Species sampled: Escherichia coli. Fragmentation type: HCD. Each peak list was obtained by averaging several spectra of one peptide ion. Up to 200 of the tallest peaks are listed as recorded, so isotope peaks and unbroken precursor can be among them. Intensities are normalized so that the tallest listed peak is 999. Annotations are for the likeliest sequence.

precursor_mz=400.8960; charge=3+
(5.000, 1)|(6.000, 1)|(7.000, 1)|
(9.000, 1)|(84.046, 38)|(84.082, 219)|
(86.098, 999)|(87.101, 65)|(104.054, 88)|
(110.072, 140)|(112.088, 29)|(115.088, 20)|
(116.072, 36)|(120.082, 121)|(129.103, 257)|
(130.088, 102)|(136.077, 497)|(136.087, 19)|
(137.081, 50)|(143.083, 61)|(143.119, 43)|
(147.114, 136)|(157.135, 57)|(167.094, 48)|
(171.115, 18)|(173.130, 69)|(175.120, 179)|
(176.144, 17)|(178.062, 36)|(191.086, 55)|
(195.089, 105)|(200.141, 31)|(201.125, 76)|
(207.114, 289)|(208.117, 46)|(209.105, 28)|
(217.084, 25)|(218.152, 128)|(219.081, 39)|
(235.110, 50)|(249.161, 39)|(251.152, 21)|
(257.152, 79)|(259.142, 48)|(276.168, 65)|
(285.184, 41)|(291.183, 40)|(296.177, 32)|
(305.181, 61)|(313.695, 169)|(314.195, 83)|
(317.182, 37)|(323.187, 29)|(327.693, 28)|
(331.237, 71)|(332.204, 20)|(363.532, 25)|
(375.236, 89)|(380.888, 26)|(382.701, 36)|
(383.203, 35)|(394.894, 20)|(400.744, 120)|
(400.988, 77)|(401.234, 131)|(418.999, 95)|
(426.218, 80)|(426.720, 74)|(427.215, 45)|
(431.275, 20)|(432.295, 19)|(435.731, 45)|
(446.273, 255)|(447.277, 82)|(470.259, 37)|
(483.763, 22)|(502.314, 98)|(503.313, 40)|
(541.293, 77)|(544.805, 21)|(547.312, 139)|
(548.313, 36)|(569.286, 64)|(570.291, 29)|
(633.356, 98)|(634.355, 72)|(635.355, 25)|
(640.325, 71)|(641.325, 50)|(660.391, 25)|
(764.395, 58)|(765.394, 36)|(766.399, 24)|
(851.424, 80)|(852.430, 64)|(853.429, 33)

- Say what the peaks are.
  imm. K-NH3	84.082
imm. L/I	86.098
imm. L/I iso1	87.101
imm. H	110.072
imm. F	120.082
y_1-H2O	129.103
y_1-NH3	130.088
y_1	147.114
a_2	167.094
b_2	195.089
y_2-H2O	200.141
y_2-NH3	201.125
internal-TD	217.084
y_2	218.152
internal-KF	276.168
b_3-H2O	305.181
b_3	323.187
b_6++	327.693
y_3	331.237
internal-FAL	332.204
prec-H2O+++	394.894
b_8-NH3++	427.215
b_8++	435.731
y_4	446.273
y_4 iso1	447.277
b_4	470.259
b_9-NH3++	483.763
b_5	541.293
y_5	547.312
y_5 iso1	548.313
y_6	660.391

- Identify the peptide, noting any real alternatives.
  GHKFALTDIAK
Conf.: 0.99

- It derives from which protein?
  Altronate dehydratase (uxaA, P42604), residues 41 to 51.